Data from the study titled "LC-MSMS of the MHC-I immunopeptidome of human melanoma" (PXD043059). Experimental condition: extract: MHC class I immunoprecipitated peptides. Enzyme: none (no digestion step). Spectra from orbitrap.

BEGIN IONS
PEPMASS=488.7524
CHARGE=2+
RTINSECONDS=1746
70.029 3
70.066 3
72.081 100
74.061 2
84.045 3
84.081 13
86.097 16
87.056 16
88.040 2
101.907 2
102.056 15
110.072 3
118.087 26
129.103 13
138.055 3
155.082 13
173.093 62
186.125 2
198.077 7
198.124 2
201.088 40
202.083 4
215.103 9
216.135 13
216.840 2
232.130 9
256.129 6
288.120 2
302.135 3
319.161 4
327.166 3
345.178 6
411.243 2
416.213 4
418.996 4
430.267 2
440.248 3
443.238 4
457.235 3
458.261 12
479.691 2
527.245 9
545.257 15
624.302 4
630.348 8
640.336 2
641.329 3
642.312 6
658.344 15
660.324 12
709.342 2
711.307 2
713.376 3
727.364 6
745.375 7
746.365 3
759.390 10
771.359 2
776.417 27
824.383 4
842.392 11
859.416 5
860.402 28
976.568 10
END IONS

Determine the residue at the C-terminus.
Residue: valine (V).

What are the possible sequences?
AESKEISNV (confidence 0.99)

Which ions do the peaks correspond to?
72.08	V immonium
84.05	E-H2O immonium
84.08	K-NH3 immonium
86.10	L/I immonium
87.06	N immonium
102.06	E immonium
118.09	y1
173.09	a2
198.12	internal-SK-H2O
201.09	b2
202.08	internal-SN
215.10	y2-NH3
216.14	internal-SK
232.13	y2
288.12	b3
302.14	y3-NH3
319.16	y3
327.17	internal-ESK-H2O
345.18	internal-ESK
416.21	b4
458.26	internal-SKEI
527.25	b5-H2O
545.26	b5
630.35	a6
640.34	b6-H2O
658.34	b6
727.36	b7-H2O
745.38	b7
759.39	y7-NH3
776.42	y7
842.39	b8-NH3
859.42	b8

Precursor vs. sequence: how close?
The mass error is +3.0 ppm, as the calculated m/z is 488.7509.

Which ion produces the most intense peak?
m/z 72.081: V immonium, the immonium ion of valine.

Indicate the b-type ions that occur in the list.
b2, b3, b4, b5, b6, b7 and b8.

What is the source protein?
Zinc finger protein Rlf (RLF, Q13129), residues 239 to 247.